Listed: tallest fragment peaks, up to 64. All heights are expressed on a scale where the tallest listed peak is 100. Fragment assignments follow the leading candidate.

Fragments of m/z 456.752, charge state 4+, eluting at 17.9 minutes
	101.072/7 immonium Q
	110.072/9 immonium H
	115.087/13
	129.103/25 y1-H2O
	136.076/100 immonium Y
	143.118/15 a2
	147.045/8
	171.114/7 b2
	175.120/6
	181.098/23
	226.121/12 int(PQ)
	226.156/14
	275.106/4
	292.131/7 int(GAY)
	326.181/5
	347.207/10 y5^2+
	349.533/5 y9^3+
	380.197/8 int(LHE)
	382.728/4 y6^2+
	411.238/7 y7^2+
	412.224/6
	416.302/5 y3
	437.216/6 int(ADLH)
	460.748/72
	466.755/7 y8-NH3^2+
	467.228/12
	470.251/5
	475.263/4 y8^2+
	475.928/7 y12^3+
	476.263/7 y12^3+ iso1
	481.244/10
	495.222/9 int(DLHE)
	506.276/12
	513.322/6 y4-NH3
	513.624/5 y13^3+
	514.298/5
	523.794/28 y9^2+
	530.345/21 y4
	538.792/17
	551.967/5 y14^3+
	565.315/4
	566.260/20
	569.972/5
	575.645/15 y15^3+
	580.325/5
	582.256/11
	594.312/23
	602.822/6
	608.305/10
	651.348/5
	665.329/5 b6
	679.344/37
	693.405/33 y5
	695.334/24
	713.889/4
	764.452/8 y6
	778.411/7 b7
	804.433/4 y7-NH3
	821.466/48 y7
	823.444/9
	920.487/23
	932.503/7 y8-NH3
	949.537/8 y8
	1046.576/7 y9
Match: VADLHEIPQGAYNIRK
Confidence: 0.99
Mods: none
Elemental formula: C81H130N24O24
Calculated monoisotopic mass: 1822.9690 Da
Share of listed intensity explained: 54%
Bonds covered: 12 of 15
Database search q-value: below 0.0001
Source protein: Conserved protein (DEACI_2399, A0A8S0WYY6)
Location: 13-28
Order taken from the database: H5-E6, I14-K16

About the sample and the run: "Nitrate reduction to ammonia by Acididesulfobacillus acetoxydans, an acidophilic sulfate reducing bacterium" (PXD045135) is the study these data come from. The sample was obtained from Acididesulfobacillus acetoxydans. Conditions of this sample: strain: DSM 29876; material: cells; medium: anoxic basal medium with glycerol and yeast extract; time: mid-exponential phase; treatment: nitrate as electron acceptor (20 mM nitrate). Proteolysis was carried out with trypsin. MS/MS on Orbitrap Exploris 480, fragmentation by HCD.